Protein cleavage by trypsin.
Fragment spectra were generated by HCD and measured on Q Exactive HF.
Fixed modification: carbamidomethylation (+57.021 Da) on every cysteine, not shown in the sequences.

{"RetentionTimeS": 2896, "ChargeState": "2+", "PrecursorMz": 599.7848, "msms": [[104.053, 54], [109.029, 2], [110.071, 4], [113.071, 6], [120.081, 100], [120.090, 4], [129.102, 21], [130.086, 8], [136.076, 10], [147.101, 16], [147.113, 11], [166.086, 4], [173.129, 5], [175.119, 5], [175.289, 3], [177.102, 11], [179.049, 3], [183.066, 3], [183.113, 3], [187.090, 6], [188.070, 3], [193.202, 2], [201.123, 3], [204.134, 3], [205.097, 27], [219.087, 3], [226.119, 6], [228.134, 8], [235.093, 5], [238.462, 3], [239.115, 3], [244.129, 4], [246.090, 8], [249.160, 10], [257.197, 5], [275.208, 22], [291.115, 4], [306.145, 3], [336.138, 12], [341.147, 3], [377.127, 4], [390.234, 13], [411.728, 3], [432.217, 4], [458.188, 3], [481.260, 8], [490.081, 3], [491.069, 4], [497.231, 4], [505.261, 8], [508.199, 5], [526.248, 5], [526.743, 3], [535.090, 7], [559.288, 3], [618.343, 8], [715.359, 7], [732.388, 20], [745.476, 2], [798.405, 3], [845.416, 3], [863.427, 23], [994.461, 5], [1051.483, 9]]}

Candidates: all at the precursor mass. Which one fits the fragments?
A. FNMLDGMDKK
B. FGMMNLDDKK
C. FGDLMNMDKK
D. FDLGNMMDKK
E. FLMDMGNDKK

B, that is, FGMMNLDDKK. For the b and y ions, the match counts are 5 for A, 13 for B, 7 for C, 5 for D and 5 for E.

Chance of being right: 99%
Marked peaks: 104.053 [Imm-M]; 120.081 [Imm-F]; 129.102 [y1-H2O]; 130.086 [y1-NH3]; 147.113 [y1]; 177.102 [a2]; 205.097 [b2]; 228.134 [internal-NL]; 244.129 [internal-DK]; 246.090 [internal-MN]; 257.197 [y2-H2O]; 275.208 [y2]; 336.138 [b3]; 390.234 [y3]; 432.217 [y7(2+)]; 458.188 [internal-NLDD]; 505.261 [y4]; 526.248 [y9(2+)]; 618.343 [y5]; 715.359 [y6-NH3]; 732.388 [y6]; 845.416 [y7-H2O]; 863.427 [y7]; 994.461 [y8]; 1051.483 [y9]